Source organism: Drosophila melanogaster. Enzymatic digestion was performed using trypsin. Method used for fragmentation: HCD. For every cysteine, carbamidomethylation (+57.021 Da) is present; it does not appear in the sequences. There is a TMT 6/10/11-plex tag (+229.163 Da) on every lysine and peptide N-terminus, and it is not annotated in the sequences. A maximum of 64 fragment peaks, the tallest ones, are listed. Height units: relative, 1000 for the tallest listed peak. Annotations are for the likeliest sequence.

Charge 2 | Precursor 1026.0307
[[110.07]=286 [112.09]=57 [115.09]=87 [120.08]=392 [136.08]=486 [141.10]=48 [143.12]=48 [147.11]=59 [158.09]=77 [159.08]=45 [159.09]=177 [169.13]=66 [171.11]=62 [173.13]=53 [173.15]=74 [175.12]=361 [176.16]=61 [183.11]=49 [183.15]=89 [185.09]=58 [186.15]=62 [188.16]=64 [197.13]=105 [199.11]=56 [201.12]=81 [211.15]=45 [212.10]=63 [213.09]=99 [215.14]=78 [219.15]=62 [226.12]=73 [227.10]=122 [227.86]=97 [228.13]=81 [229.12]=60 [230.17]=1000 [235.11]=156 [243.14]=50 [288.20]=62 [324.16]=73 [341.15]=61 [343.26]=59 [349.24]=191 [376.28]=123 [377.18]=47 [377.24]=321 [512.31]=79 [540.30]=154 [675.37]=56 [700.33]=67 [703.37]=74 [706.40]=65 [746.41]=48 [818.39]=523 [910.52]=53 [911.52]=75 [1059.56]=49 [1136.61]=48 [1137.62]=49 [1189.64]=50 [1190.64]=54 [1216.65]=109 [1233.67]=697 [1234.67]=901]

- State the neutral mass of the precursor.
  The calculation (m/z − 1.00728) × 2 returns 2050.047 Da.

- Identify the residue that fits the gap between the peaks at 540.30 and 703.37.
  The spacing of 163.07 matches tyrosine (Y), whose residue mass is 163.06.

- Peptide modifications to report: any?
  The answer is no.

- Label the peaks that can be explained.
  cleaved tag	230.17
y10 isotope	1234.67
y10	1233.67
b4	818.39
imm. Y	136.08
imm. F	120.08
y1	175.12
b1	377.24
a1	349.24
b2	540.30
internal PE	227.10
y10-NH3	1216.65
internal TI-H2O	197.13
internal DP	213.09
a2	512.31
internal TI	215.14
y1-NH3	158.09
b3	703.37
internal PPE	324.16
internal PPEFQT	700.33
internal DP-CO	185.09
imm. R-NH3	112.09
a3	675.37
internal PE-CO	199.11
y7	910.52
y9 isotope	1137.62
y9	1136.61
internal FQT	377.18

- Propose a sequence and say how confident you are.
  FYYDPPEFQTIFVR (99%)

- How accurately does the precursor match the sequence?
  Using the theoretical m/z of 1026.0274, one obtains an error of +3.2 ppm.

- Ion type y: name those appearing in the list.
  y1, y7, y9 and y10.